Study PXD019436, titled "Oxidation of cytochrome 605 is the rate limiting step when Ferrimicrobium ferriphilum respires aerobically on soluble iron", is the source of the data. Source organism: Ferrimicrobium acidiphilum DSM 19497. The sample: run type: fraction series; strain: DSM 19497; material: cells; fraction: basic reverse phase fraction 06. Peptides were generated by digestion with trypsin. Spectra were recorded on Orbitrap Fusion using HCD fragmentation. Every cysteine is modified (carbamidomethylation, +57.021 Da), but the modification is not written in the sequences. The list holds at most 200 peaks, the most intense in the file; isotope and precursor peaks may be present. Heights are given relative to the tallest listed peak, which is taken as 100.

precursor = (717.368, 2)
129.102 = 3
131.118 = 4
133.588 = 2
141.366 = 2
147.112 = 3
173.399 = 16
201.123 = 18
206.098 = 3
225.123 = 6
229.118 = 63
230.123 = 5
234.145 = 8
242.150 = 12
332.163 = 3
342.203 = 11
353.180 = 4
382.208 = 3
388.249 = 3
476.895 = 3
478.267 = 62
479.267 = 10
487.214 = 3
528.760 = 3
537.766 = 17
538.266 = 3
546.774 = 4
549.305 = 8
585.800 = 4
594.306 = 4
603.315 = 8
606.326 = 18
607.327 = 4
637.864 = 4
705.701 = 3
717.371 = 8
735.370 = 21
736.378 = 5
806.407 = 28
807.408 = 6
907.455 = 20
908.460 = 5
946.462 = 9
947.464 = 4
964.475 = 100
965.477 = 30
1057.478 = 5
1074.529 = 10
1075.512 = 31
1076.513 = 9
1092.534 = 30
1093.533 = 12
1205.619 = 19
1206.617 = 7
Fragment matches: 147.112 [y1 +K], 234.145 [y2 +S], 478.267 [y4 +PF], 549.305 [y5 +A], 606.326 [y6 +G], 735.370 [y7 +E], 806.407 [y8 +A], 907.455 [y9 +T], 964.475 [y10 +G], 1092.534 [y11 +Q], 546.774 [y11^2+], 1205.619 [y12 +I], 603.315 [y12^2+], 229.118 [b2 +VE], 342.203 [b3 +I], 129.102 [y1-H2O], 946.462 [y10-H2O], 1074.529 [y11-H2O], 1075.512 [y11-NH3], 537.766 [y11-H2O^2+], 594.306 [y12-H2O^2+], 201.123 [a2], 717.371 [p^2+], 242.150 [internal-IQ], 332.163 [internal-PFS], 230.123 [b2 M+1], 479.267 [y4 M+1], 538.266 [y11-H2O^2+ M+1], 607.327 [y6 M+1], 736.378 [y7 M+1], 807.408 [y8 M+1], 908.460 [y9 M+1], 947.464 [y10-H2O M+1], 965.477 [y10 M+1], 1076.513 [y11-NH3 M+1], 1093.533 [y11 M+1], 1206.617 [y12 M+1]
Rank 1: VEIQGTAEGAPFSK
Confidence: confident
Close rivals: none
Calculated monoisotopic mass: 1432.7198 Da
Share of listed intensity explained: 90%
From protein: Ribonuclease PH (rph, A0A0D8FXU6)
Measured neutral mass: 1432.721 Da
Cleavage: one end was not made by the enzyme